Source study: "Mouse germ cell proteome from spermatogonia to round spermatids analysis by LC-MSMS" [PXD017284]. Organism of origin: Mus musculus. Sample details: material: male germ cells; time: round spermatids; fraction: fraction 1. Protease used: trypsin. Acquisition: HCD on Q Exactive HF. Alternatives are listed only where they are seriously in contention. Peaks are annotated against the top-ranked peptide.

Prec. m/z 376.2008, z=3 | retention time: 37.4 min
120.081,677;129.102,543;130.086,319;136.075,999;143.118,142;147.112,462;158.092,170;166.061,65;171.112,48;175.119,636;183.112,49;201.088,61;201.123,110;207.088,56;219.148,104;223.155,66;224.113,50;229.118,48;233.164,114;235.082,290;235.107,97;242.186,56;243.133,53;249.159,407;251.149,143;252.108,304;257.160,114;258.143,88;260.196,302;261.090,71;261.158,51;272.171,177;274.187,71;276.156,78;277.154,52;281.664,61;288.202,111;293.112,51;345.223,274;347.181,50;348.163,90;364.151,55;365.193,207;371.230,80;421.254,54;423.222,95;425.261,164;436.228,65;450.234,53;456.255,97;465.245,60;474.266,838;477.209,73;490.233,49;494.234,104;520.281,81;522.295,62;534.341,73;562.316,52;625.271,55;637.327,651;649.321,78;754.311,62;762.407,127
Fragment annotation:
y1+ +K	147.112
y2+ +L	260.196
y4+ +ME	520.281
y5+ +E	649.321
y6+ +L	762.407
y7++ +H	450.234
b3+ +INH	365.193
y1-H2O+	129.102
y1-NH3+	130.086
y2-H2O+	242.186
y3-H2O+	371.230
b3-H2O+	347.181
b3-NH3+	348.163
Peptide: INHLEMELK (prob. 0.99)
Modified residues: none | Chemical formula: C49H83N13O15S | Monoisotopic mass: 1125.5852 Da | Explained intensity: 22% | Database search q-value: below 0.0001 | Species: Mus musculus | Measured neutral mass: 1125.581 Da